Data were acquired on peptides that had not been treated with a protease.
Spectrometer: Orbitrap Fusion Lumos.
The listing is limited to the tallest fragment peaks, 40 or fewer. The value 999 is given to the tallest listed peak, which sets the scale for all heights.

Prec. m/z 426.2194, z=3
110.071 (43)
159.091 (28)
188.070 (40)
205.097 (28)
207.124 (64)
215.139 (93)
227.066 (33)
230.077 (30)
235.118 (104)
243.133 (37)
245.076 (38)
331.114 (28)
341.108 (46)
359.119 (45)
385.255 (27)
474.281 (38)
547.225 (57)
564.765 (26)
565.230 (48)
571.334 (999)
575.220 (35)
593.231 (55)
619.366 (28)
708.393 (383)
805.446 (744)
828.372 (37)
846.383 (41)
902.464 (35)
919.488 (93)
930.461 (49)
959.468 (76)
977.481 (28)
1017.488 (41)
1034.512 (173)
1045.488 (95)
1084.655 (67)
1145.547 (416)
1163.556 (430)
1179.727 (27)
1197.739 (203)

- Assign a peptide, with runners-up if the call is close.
  IEDNPHPRLW
Match probability: 0.99
Close rivals: none found

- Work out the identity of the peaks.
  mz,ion
110.071,imm H
159.091,imm W
205.097,y(1)
207.124,int PH-CO
215.139,a(2)
227.066,int ED-H2O
230.077,int DN
235.118,int PH
243.133,b(2)
245.076,int ED
341.108,int EDN-H2O
359.119,int EDN
474.281,y(3)
571.334,y(4)
708.393,y(5)
805.446,y(6)
902.464,y(7)-NH3
919.488,y(7)
959.468,b(8)
1017.488,y(8)-NH3
1034.512,y(8)
1145.547,y(9)-H2O
1163.556,y(9)

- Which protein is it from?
  WD repeat-containing protein 35 (WDR35, Q9P2L0), residues 690 to 699.

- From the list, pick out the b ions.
  b2 and b8.

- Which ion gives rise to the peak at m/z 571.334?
  The signal at m/z 571.334 corresponds to y(4), namely the last 4 residues (PRLW), charge 1+.

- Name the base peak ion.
  That's y(4) at m/z 571.334, in other words the last 4 residues (PRLW), charge 1+.